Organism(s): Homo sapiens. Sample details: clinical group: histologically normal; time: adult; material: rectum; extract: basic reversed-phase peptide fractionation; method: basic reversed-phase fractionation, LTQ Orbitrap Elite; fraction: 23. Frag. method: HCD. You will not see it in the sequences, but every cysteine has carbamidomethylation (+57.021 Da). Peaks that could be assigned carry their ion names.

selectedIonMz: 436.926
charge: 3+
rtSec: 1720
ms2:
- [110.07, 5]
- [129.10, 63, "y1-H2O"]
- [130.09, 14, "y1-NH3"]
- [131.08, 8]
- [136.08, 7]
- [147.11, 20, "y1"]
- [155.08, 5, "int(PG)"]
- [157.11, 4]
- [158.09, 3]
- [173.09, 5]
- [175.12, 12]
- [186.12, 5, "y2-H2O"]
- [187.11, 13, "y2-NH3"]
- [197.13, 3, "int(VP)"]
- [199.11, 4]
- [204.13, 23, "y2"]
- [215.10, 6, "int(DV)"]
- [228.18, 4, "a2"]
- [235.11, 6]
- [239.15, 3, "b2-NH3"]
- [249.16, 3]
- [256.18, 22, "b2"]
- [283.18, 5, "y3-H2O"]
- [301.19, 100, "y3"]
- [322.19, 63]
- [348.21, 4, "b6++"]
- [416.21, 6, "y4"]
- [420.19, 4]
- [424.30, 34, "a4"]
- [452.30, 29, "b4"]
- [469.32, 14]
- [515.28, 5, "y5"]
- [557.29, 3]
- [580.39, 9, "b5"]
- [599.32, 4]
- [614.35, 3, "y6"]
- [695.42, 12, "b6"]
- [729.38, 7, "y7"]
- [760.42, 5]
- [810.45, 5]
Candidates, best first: {"RVPVKDVVDPGK": 0.99}
Modifications: none | Source protein: Filamin-C (FLNC, Q14315) | Taxon: Homo sapiens | Precursor neutral mass: 1307.756 Da